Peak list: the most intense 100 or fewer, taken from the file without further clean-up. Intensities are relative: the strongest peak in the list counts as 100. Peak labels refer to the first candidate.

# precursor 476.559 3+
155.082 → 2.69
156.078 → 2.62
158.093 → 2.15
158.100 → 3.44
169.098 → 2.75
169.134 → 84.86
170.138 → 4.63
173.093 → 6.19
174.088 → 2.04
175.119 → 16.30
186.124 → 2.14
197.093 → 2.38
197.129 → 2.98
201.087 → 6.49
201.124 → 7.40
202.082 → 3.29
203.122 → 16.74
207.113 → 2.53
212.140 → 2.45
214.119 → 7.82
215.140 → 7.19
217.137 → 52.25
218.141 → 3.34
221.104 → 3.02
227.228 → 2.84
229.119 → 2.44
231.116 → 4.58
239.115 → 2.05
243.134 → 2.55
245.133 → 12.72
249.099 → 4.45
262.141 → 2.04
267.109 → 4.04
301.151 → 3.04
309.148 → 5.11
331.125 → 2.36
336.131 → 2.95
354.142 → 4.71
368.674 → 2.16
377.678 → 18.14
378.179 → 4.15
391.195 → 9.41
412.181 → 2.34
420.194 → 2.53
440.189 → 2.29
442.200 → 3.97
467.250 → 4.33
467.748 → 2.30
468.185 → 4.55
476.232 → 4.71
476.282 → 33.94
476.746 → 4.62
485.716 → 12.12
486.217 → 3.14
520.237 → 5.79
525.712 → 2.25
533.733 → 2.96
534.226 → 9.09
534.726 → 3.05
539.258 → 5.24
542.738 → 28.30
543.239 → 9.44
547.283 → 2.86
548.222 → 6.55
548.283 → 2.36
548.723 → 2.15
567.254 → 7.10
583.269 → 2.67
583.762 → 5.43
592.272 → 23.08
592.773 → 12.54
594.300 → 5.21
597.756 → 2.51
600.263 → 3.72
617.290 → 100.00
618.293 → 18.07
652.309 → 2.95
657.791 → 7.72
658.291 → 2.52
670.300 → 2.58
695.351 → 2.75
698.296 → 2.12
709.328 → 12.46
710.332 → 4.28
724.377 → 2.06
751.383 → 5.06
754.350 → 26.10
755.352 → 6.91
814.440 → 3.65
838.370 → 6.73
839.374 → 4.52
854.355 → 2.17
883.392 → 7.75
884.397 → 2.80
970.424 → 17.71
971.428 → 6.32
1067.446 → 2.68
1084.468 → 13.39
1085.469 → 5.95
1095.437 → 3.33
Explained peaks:
- 617.290: y5
- 217.137: a2
- 542.738: y9++
- 754.350: y6
- 592.272: y10++
- 377.678: y6++
- 618.293: y5 M+1
- 970.424: y8
- 203.122: MV-CO internal
- 175.119: y1
- 1084.468: y9
- 245.133: b2
- 592.773: y10++ M+1
- 485.716: y8++
- 543.239: y9++ M+1
- 391.195: y3
- 534.226: y9-NH3++
- 214.119: VN internal
- 883.392: y7
- 657.791: y11++
- 755.352: y6 M+1
- 971.428: y8 M+1
- 1085.469: y9 M+1
- 520.237: y4
- 583.762: y10-NH3++
- 309.148: y5++
- 354.142: SEH internal
- 231.116: MV internal
- 468.185: NSEH internal
- 249.099: EH-H2O internal
- 378.179: y6++ M+1
- 267.109: EH internal
- 442.200: y7++
- 600.263: y5-NH3
- 218.141: a2 M+1
- 202.082: NS internal
- 486.217: y8++ M+1
- 534.726: y9-NH3++ M+1
- 301.151: VNS internal
- 533.733: y9-H2O++
- 336.131: SEH-H2O internal
- 884.397: y7 M+1
- 1067.446: y9-NH3
- 583.269: y10-H2O++
- 658.291: y11++ M+1
- 331.125: NSE internal
- 368.674: y6-H2O++
- 158.093: y1-NH3
- 186.124: VN-CO internal
- 239.115: EH-CO internal
- 174.088: NS-CO internal
Possible sequences:
1. LMVNSEHPESER (confident)
Modified residues: none
Molecular formula: C58H94N18O22S
Calculated mass: 1426.6511 Da
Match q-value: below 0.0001
Protein match: Spectrin beta chain (sptbn2, A0AB32TRJ9)
Residues: 1664-1675
Species: Danio rerio
Measured neutral mass: 1426.655 Da

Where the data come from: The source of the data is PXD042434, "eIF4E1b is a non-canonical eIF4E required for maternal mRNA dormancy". The sample comes from Danio rerio. Proteolytic enzyme: trypsin. The fragmentation method was HCD.